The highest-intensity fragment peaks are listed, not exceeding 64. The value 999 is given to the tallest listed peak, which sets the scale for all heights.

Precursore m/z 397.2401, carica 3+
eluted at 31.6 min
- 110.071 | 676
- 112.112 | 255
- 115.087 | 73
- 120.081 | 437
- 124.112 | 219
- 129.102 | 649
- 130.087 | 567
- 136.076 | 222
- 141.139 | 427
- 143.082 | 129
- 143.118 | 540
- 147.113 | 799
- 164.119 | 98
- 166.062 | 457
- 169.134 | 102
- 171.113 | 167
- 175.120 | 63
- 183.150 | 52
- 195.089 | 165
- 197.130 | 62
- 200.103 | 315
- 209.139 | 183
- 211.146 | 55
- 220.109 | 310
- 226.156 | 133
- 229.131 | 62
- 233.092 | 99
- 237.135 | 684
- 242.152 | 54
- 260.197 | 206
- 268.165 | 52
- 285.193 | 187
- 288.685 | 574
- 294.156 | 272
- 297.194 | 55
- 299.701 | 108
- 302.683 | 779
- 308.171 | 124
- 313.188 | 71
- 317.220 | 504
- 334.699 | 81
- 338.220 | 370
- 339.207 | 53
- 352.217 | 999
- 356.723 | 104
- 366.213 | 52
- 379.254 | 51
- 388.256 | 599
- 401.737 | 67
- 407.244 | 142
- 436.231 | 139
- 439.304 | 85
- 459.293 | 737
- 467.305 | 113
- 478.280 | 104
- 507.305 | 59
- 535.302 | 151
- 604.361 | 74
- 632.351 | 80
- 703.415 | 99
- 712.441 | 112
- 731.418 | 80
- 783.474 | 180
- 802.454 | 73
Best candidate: VHGLAGT(-18.01)LAAGLK - 90%
Modifications: dehydration on T7
Molecular formula: C54H92N16O14
Share of listed intensity explained: 57%
Backbone bonds with an ion: 10 of 12
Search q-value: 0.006
Residues whose order the peaks leave open: V1-H2, T7-L8
Explained peaks: 147.113 [y1] | 260.197 [y2] | 317.220 [y3] | 388.256 [y4] | 459.293 [y5] | 712.441 [y8] | 356.723 [y8(2+)] | 783.474 [y9] | 237.135 [b2] | 294.156 [b3] | 407.244 [b4] | 478.280 [b5] | 535.302 [b6] | 731.418 [b8] | 366.213 [b8(2+)] | 802.454 [b9] | 401.737 [b9(2+)] | 129.102 [y1-18] | 130.087 [y1-17] | 209.139 [a2] | 507.305 [a6] | 115.087 [internal AA-28] | 143.082 [internal AA] | 143.118 [internal GL-28] | 169.134 [internal T(-18.01)L-28] | 171.113 [internal GL] | 195.089 [internal HG] | 197.130 [internal T(-18.01)L] | 200.103 [internal AAG] | 242.152 [internal GLA] | 268.165 [internal T(-18.01)LA] | 308.171 [internal HGL] | 313.188 [internal LAAG] | 110.071 [immonium H]

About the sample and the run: The proteins underwent trypsin digestion. The technique used to fragment the peptides was HCD.